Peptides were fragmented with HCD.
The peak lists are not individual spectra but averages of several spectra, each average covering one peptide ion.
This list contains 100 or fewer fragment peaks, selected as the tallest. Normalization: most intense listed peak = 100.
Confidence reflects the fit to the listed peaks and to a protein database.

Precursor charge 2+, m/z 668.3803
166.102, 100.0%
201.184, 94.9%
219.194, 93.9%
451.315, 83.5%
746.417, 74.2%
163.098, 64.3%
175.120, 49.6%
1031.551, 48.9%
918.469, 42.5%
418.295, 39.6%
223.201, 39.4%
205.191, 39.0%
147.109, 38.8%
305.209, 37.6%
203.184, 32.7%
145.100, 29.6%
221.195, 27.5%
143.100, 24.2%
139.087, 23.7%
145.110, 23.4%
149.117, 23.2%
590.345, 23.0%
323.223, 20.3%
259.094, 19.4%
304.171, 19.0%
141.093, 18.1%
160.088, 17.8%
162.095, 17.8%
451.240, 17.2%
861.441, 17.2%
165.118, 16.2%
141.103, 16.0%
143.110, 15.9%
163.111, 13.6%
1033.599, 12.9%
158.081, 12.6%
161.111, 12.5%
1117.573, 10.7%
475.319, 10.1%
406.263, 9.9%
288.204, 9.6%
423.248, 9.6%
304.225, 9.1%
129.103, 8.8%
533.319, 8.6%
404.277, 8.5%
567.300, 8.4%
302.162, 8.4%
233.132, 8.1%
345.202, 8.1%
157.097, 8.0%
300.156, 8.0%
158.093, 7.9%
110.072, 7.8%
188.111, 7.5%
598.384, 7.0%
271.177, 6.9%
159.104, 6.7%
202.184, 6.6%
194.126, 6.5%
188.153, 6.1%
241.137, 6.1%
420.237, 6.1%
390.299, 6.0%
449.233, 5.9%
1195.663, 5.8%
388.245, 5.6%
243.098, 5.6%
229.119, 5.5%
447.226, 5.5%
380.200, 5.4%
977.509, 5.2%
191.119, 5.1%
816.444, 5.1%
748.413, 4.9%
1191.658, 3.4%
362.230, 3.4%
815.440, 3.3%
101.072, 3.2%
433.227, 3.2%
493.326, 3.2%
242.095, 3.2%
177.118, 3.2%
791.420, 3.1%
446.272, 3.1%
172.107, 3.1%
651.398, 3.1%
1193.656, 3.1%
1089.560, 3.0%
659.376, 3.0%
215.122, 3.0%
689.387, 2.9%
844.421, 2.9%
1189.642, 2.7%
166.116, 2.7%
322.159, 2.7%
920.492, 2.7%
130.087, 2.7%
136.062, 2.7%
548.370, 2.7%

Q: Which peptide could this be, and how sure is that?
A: (itraq8)-LGN(deam)GGSVSAIR
Assignment confidence: 0.99
Runners-up: none in contention

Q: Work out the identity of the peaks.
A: 746.417 -> y8; 175.120 -> y1; 1031.551 -> b9-NH3; 918.469 -> y10; 418.295 -> b1; 305.209 -> tag ion; 590.345 -> b3; 861.441 -> y9; 475.319 -> b2; 288.204 -> y2; 345.202 -> y7^2; 158.093 -> y1-NH3; 271.177 -> y2-NH3; 390.299 -> a1; 977.509 -> b8; 791.420 -> b6; 446.272 -> y4; 659.376 -> prec-H2O^2; 689.387 -> y7; 844.421 -> y9-NH3

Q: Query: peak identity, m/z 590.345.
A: Ion: b3. m/z: 590.345. Corresponds to the first 3 residues (LGN), charge 1+.

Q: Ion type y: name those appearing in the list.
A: y1, y2, y4, y7, y8, y9 and y10.